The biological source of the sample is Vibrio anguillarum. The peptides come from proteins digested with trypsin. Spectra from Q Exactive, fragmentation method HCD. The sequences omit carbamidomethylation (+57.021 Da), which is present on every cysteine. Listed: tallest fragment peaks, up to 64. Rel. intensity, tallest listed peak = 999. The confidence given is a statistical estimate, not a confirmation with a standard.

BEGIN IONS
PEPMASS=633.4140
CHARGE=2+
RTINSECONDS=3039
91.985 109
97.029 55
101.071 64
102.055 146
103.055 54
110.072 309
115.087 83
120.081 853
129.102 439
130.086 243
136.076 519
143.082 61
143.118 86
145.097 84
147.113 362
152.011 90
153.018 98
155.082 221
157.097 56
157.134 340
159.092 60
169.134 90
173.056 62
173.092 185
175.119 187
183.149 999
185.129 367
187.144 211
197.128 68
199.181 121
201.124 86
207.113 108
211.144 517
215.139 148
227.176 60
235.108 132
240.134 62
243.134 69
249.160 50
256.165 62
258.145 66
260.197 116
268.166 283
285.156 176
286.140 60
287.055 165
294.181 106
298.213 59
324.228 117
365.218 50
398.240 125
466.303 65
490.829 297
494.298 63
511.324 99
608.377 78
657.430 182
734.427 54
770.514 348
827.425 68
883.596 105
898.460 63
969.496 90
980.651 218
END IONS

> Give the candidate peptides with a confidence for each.
#1 ATLPILGNLLLK	very high, 99%

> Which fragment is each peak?
y1 (147.113), y2 (260.197), y6 (657.430), y7 (770.514), y8 (883.596), y9 (980.651), y9 2+ (490.829), b2 (173.092), y1-H2O (129.102), y1-NH3 (130.086), b2-H2O (155.082), b3-H2O (268.166), b4-H2O (365.218), a2 (145.097), internal-LGN (285.156), internal-LPI (324.228), internal-ILGN (398.240), internal-PILGNL (608.377)
Likely co-fragmented peptide: ALLAAFNFPFR (2+), giving y1 (175.119), b2 (185.129), b3 (298.213), y6 (827.425), y7 (898.460), y8 (969.496)